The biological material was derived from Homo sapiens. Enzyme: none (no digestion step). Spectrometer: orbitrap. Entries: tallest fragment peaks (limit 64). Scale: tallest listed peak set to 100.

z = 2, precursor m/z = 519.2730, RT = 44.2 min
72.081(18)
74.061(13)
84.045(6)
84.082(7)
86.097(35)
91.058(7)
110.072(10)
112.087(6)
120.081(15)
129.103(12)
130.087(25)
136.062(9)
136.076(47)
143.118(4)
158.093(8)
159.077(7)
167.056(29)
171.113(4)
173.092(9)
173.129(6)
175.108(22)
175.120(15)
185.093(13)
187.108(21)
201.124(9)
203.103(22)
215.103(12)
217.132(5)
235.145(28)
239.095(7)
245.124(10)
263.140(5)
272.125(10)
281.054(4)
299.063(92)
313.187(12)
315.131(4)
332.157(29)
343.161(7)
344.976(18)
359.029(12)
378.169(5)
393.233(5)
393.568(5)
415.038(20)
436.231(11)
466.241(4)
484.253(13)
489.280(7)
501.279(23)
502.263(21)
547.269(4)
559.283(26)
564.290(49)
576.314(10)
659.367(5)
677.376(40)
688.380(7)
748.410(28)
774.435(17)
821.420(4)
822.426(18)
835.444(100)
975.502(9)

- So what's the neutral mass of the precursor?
  The value is 1036.531 Da, the product of (m/z − 1.00728) and 2.

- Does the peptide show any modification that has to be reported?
  No, none to report.

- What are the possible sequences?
  TTSAIQNRF [almost certain]

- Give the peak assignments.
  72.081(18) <n/a>
74.061(13) <a1>
84.045(6) <Q-NH3 immonium>
84.082(7) <n/a>
86.097(35) <L/I immonium>
91.058(7) <n/a>
110.072(10) <n/a>
112.087(6) <R-NH3 immonium>
120.081(15) <F immonium>
129.103(12) <n/a>
130.087(25) <n/a>
136.062(9) <n/a>
136.076(47) <n/a>
143.118(4) <n/a>
158.093(8) <n/a>
159.077(7) <n/a>
167.056(29) <n/a>
171.113(4) <n/a>
173.092(9) <n/a>
173.129(6) <n/a>
175.108(22) <a2>
175.120(15) <n/a>
185.093(13) <b2-H2O>
187.108(21) <n/a>
201.124(9) <n/a>
203.103(22) <b2>
215.103(12) <n/a>
217.132(5) <n/a>
235.145(28) <n/a>
239.095(7) <n/a>
245.124(10) <n/a>
263.140(5) <n/a>
272.125(10) <b3-H2O>
281.054(4) <n/a>
299.063(92) <n/a>
313.187(12) <internal AIQ>
315.131(4) <n/a>
332.157(29) <n/a>
343.161(7) <b4-H2O>
344.976(18) <n/a>
359.029(12) <n/a>
378.169(5) <n/a>
393.233(5) <n/a>
393.568(5) <n/a>
415.038(20) <n/a>
436.231(11) <y3>
466.241(4) <n/a>
484.253(13) <n/a>
489.280(7) <n/a>
501.279(23) <n/a>
502.263(21) <n/a>
547.269(4) <y4-NH3>
559.283(26) <n/a>
564.290(49) <y4>
576.314(10) <n/a>
659.367(5) <n/a>
677.376(40) <y5>
688.380(7) <n/a>
748.410(28) <y6>
774.435(17) <n/a>
821.420(4) <n/a>
822.426(18) <n/a>
835.444(100) <y7>
975.502(9) <n/a>

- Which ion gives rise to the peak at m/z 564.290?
  m/z 564.290 corresponds to y4, i.e. the last 4 residues (QNRF), charge 1+.